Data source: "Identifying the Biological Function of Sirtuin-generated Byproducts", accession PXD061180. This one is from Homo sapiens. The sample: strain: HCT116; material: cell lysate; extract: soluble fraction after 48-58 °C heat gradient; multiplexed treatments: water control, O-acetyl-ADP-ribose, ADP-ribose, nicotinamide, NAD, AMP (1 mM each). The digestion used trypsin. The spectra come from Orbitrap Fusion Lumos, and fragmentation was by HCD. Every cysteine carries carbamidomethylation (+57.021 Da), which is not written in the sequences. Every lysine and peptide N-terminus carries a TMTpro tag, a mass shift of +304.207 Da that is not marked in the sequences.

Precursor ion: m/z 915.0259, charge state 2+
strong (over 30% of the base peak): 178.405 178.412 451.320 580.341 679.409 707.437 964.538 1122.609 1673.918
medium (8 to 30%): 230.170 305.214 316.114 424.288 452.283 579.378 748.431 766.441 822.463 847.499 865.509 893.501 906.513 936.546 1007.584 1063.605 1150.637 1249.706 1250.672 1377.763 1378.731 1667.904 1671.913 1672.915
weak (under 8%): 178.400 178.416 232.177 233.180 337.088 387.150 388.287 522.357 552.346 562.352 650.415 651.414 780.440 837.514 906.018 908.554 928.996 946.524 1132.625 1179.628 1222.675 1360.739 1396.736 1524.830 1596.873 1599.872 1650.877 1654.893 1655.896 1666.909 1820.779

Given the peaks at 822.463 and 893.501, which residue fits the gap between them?
The spacing of 71.038 matches alanine (A), whose residue mass is 71.037.

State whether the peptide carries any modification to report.
The answer is no.

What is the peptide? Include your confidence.
1) FQVSVAADGAQK - 99%

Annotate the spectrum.
305.214 whole tag | 424.288 a1 | 451.320 y1 | 452.283 b1 | 552.346 a2 | 562.352 y2-NH3 | 579.378 y2 | 580.341 b2 | 650.415 y3 | 651.414 a3 | 679.409 b3 | 707.437 y4 | 748.431 b4-H2O | 766.441 b4 | 822.463 y5 | 837.514 a5 | 847.499 b5-H2O | 865.509 b5 | 893.501 y6 | 906.018 precursor-H2O++ | 906.513 precursor-NH3++ | 908.554 a6 | 936.546 b6 | 946.524 y7-H2O | 964.538 y7 | 1007.584 b7 | 1063.605 y8 | 1122.609 b8 | 1132.625 y9-H2O | 1150.637 y9 | 1179.628 b9 | 1222.675 a10 | 1249.706 y10 | 1250.672 b10 | 1377.763 y11 | 1378.731 b11